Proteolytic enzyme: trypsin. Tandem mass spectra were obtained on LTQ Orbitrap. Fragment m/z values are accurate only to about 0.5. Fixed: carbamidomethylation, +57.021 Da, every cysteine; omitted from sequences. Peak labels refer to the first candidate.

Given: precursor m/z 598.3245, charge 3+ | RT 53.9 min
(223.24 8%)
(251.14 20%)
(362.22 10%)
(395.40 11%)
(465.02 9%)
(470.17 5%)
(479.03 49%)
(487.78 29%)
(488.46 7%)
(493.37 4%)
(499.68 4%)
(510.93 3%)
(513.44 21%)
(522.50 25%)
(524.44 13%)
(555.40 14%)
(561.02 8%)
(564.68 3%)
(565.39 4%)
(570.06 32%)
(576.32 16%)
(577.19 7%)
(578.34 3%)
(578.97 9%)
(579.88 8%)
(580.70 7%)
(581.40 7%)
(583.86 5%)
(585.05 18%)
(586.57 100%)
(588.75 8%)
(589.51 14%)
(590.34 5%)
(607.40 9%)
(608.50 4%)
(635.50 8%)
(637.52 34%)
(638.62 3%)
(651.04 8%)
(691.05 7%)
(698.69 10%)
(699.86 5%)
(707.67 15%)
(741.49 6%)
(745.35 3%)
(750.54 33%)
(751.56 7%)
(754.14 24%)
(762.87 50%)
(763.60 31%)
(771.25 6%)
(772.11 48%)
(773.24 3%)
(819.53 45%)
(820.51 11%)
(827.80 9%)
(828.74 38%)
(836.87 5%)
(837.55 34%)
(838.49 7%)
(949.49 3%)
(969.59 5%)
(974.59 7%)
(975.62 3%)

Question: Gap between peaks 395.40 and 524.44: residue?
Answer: Spacing 129.04 -> glutamate (E), residue mass 129.04.

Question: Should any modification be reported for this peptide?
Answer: Yes, list a heavy SILAC label on R15.

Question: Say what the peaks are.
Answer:
b8++	479.03
y13++	772.11
b7	819.53
y14++	828.74
y7	837.55
y5	637.52
y6 or b13++	750.54
b10-H2O++	570.06
y8++	487.78
b9++	522.50
b9-H2O++	513.44
b2	251.14
y10-H2O++	585.05
y12++	707.67
b5-H2O	589.51
y4	524.44
b7 isotope	820.51
y3	395.40
b3-H2O	362.22
y12-H2O++	698.69
b10++	578.97
b5	607.40
a2	223.24
b11++	635.50
y11++	651.04
y7 isotope	838.49
y8	974.59
b4	493.37
b5 isotope	608.50
y5 isotope	638.62
y8 isotope	975.62

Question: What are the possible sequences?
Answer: HLEINPDHSIIETLR(+6.02)
Confidence: secure, 99%